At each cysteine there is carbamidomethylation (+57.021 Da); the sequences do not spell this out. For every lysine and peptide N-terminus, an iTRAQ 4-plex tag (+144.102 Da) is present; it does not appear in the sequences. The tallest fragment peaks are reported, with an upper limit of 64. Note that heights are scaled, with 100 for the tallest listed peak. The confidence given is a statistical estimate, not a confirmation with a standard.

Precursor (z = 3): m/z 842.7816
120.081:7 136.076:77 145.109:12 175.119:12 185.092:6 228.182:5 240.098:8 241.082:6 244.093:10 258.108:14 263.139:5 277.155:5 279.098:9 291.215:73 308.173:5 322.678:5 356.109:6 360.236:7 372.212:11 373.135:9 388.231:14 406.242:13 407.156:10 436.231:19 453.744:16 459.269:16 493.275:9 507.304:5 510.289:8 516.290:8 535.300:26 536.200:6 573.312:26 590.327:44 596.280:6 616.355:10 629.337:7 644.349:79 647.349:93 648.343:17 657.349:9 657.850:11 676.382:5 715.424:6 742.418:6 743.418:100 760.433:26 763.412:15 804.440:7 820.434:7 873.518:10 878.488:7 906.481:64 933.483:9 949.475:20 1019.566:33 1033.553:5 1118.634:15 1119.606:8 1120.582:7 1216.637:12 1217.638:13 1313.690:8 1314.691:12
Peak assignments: 291.215 -> y1 | 406.242 -> y2 | 493.275 -> y3 | 590.327 -> y4 | 647.349 -> y5 | 760.433 -> y6 | 873.518 -> y7 | 388.231 -> b3 | 459.269 -> b4 | 516.290 -> b5 | 573.312 -> b6 | 644.349 -> b7 | 743.418 -> b8 | 906.481 -> b9 | 1019.566 -> b10 | 1118.634 -> b11 | 629.337 -> y5-H2O | 742.418 -> y6-H2O | 933.483 -> y15-NH3++ | 360.236 -> a3 | 616.355 -> a7 | 715.424 -> a8 | 878.488 -> a9 | 185.092 -> int PS | 240.098 -> int QE-H2O | 244.093 -> int DQ | 258.108 -> int QE | 263.139 -> int VY | 277.155 -> int YL | 279.098 -> int YD | 373.135 -> int DQE | 407.156 -> int YDQ | 536.200 -> int YDQE | 136.076 -> Imm-Y | 145.109 -> tag ion
Shortlist:
#1 GSVAGGAVYLVYDQELLGPSDK - almost certain
Elemental formula: C108[13C]6H180N26[15N]2O36
Monoisotopic mass: 2525.3257 Da
Share of listed intensity explained: 74%
Cleavages seen: 16 of 21
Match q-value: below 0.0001
Species: Mus musculus
Neutral mass: 2525.323 Da
Order not shown by the fragments: G1-V3, Y12-E15

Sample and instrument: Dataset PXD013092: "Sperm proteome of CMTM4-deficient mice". The sample analysed here came from Mus musculus. Experimental condition: material: sperm; itraq mix: Cmtm4 knockout and wild type. Proteolysis: trypsin. MS/MS acquired on Q Exactive.